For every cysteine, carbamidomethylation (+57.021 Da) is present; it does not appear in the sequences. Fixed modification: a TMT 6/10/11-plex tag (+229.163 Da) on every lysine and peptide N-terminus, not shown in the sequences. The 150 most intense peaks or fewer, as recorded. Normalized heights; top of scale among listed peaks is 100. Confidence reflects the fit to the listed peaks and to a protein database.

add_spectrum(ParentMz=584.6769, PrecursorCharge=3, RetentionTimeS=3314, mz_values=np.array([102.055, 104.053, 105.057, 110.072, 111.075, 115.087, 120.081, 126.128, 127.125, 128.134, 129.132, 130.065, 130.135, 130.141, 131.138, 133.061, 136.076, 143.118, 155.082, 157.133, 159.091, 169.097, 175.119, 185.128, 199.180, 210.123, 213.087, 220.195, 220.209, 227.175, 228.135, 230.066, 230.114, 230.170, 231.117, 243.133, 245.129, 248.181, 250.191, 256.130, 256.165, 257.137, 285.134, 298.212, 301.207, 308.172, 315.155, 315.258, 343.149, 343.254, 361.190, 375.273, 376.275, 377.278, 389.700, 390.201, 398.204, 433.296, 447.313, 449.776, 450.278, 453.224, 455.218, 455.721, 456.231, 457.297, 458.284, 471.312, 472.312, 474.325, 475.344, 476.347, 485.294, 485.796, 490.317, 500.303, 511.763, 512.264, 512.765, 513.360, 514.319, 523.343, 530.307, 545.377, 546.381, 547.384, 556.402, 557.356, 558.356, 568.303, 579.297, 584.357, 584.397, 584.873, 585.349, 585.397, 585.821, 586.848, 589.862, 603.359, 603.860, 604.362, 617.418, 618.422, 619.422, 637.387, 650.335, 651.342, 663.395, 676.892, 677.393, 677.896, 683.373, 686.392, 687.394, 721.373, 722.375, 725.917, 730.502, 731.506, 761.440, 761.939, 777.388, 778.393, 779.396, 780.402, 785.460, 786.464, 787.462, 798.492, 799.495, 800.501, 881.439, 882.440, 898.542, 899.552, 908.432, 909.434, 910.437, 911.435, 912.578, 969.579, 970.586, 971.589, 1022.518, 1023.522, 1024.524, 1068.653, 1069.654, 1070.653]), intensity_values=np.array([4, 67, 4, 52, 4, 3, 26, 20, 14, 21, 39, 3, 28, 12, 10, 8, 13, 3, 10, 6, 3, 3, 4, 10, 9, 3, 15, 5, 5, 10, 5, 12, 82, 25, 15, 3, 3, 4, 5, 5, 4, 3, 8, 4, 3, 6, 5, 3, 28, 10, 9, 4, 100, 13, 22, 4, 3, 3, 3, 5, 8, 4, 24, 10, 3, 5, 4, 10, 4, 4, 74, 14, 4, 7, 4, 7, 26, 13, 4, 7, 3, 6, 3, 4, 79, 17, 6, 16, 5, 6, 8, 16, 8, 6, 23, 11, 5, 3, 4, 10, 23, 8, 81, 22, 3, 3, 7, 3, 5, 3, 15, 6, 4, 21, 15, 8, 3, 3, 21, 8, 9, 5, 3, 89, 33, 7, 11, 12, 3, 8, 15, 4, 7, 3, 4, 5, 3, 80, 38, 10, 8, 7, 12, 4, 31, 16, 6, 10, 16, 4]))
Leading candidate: AYDAAGMLLAAVK
Assignment confidence: near certain
Lower-ranked matches: nothing close
Mods: only the fixed ones
Monoisotopic mass: 1751.0057 Da
Precursor error: +1.8 ppm
Explained intensity: 54%
Bond coverage: 11 of 12
Observed mass: 1751.009 Da
Marked peaks: 104.053 is Imm-M, 105.057 is Imm-M M+1, 126.128 is reporter ion, 127.125 is reporter ion, 128.134 is reporter ion, 129.132 is reporter ion, 130.135 is reporter ion, 130.141 is reporter ion, 131.138 is reporter ion, 136.076 is Imm-Y, 157.133 is LA-CO internal, 185.128 is LA internal, 199.180 is LL-CO internal, 227.175 is LL internal, 230.170 is tag ion, 256.165 is LAA internal, 298.212 is LLA internal, 301.207 is b1, 376.275 is y1, 377.278 is y1 M+1, 475.344 is y2, 476.347 is y2 M+1, 546.381 is y3, 547.384 is y3 M+1, 579.297 is b3, 617.418 is y4, 618.422 is y4 M+1, 619.422 is y4 M+2, 650.335 is b4, 651.342 is b4 M+1, 721.373 is b5, 722.375 is b5 M+1, 730.502 is y5, 731.506 is y5 M+1, 778.393 is b6, 779.396 is b6 M+1, 780.402 is b6 M+2, 881.439 is a7, 882.440 is a7 M+1, 909.434 is b7, 910.437 is b7 M+1, 911.435 is b7 M+2, 1022.518 is b8, 1023.522 is b8 M+1, 1024.524 is b8 M+2

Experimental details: Biological source: Oceanidesulfovibrio marinus. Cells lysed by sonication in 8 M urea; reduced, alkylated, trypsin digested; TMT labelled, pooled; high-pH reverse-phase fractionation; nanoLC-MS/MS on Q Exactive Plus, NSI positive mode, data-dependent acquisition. Sample conditions: run type: fraction series; strain: CS1; material: cells. Protein cleavage by trypsin. The instrument was Q Exactive Plus, and the fragmentation method was HCD.